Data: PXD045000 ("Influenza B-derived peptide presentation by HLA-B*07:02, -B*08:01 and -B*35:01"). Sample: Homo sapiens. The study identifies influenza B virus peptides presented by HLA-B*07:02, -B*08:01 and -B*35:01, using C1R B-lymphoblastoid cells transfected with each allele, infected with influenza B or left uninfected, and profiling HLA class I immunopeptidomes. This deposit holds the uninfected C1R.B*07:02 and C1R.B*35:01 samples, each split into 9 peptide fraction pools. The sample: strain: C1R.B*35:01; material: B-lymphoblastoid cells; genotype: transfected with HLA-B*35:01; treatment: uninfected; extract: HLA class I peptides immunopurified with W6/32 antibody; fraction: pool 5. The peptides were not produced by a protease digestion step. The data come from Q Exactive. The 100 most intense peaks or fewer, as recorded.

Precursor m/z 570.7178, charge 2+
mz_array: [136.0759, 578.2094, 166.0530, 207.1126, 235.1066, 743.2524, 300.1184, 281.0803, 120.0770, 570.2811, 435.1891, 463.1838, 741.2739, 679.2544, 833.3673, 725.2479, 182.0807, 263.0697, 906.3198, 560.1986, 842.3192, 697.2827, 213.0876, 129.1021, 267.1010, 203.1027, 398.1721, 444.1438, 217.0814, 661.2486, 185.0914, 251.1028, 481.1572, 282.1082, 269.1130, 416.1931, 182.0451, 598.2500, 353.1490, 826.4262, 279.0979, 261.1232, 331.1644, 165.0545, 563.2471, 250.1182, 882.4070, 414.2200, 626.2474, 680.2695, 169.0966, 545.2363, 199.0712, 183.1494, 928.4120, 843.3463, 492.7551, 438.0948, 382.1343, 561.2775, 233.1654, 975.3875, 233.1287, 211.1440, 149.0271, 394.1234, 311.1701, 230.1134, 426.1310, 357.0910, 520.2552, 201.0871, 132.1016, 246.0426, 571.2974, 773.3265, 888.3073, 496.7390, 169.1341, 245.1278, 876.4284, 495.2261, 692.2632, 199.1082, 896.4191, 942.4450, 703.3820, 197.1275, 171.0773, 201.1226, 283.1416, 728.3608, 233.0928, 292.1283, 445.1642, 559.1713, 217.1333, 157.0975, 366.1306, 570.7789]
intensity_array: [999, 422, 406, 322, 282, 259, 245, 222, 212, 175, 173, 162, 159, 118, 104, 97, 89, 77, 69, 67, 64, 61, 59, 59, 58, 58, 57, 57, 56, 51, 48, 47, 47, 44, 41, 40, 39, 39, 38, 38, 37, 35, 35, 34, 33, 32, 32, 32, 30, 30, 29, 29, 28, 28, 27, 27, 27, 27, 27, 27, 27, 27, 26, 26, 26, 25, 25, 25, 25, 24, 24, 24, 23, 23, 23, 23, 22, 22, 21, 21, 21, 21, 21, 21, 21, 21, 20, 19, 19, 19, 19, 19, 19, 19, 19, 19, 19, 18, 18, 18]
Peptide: YAYPSDYDM[Oxidation], probability 99%
Modifications: oxidation on M9
Molecular formula: C51H65N9O19S
Precursor mass error: +8.2 ppm
Matched intensity: 62%
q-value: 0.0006
Protein match: Eukaryotic translation initiation factor 3 subunit L (EIF3L, Q9Y262)
Taxon: Homo sapiens
Ions assigned:
mz,ion
136.0759,Y immonium
157.0975,internal PS-CO
166.0530,y1
185.0914,internal PS
207.1126,a2
217.0814,y2-CH4SO
233.1287,internal YP-CO
235.1066,b2
251.1028,internal DY-CO
261.1232,internal YP
263.0697,y2-H2O
279.0979,internal DY
281.0803,y2
282.1082,internal PSD-H2O
300.1184,internal PSD
366.1306,internal SDY
394.1234,internal DYD
398.1721,b3
426.1310,y3-H2O
444.1438,y3
463.1838,internal YPSD
481.1572,internal SDYD
495.2261,b4
559.1713,y4
578.2094,internal PSDYD
679.2544,y6-CH4SO
697.2827,b6
725.2479,y6-H2O
743.2524,y6
842.3192,y7-CH4SO
888.3073,y7-H2O
906.3198,y7